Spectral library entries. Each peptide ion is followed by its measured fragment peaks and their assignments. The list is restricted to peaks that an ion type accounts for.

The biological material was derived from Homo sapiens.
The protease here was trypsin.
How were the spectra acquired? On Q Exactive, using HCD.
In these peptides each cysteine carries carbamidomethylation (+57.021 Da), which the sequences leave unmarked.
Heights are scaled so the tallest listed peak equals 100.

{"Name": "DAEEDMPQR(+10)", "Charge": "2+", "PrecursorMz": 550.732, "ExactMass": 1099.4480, "ms2": [
  {"moz": 101.071, "height": 6, "annotation": "imm Q"},
  {"moz": 102.055, "height": 31, "annotation": "imm E"},
  {"moz": 104.053, "height": 6, "annotation": "imm M"},
  {"moz": 159.076, "height": 100, "annotation": "a2"},
  {"moz": 185.127, "height": 30, "annotation": "y1"},
  {"moz": 187.071, "height": 64, "annotation": "b2"},
  {"moz": 198.123, "height": 5, "annotation": "int(PQ-CO)"},
  {"moz": 201.087, "height": 7, "annotation": "int(AE)"},
  {"moz": 226.119, "height": 22, "annotation": "int(PQ)"},
  {"moz": 241.082, "height": 12, "annotation": "int(EE-H2O)"},
  {"moz": 259.093, "height": 7, "annotation": "int(EE)"},
  {"moz": 313.186, "height": 5, "annotation": "y2"},
  {"moz": 316.113, "height": 13, "annotation": "b3"},
  {"moz": 410.238, "height": 82, "annotation": "y3"},
  {"moz": 541.278, "height": 72, "annotation": "y4"},
  {"moz": 656.304, "height": 37, "annotation": "y5"},
  {"moz": 767.338, "height": 7, "annotation": "y6-H2O"},
  {"moz": 785.347, "height": 33, "annotation": "y6"},
  {"moz": 896.384, "height": 8, "annotation": "y7-H2O"},
  {"moz": 914.384, "height": 19, "annotation": "y7"}
]}
Reliability: 0.99